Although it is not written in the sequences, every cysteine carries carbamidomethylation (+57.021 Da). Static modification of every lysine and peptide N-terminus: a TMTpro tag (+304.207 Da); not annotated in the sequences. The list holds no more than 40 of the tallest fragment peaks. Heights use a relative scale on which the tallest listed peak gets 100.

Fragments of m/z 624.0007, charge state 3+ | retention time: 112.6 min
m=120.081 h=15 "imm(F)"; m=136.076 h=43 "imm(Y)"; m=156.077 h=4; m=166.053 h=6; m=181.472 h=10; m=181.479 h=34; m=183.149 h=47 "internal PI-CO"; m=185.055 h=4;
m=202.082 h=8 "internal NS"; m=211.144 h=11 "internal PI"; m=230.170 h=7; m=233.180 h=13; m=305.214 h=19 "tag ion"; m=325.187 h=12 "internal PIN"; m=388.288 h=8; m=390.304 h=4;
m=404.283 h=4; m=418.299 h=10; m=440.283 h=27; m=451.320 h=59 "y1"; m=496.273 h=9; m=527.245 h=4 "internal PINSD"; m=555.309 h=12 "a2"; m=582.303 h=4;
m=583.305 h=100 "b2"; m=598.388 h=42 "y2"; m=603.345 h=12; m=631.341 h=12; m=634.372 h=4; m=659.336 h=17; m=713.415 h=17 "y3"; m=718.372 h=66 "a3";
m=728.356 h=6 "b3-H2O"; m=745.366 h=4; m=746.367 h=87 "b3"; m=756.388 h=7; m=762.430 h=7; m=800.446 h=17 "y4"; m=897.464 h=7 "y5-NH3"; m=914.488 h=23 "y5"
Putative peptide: DYYPINSDFK - firm
Mods: only the fixed ones | Molecular formula: C75[13C]14H130N14[15N]4O25 | Calculated monoisotopic mass: 1868.9806 Da | Cleavages seen: 7 of 9 | Taxon: Mus musculus | Termini: one end was not made by the enzyme | Stretches of unproven order: D1-Y2, P4-I5

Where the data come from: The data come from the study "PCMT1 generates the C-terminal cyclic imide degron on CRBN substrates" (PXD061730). Organisms in this study: Homo sapiens and Mus musculus. Urea lysis, reduction and alkylation, methanol-chloroform precipitation, Lys-C/trypsin digestion, TMTpro 16-plex labelling, high-pH reverse-phase fractionation into 20 pooled fractions, LC-MS/MS on an Orbitrap Eclipse. Sample details: run type: fraction series; material: hippocampus; tmt channels: wild type and Crbn knockout mice (4 each); fraction: 4. Enzyme: trypsin. Measured on Orbitrap Eclipse (HCD).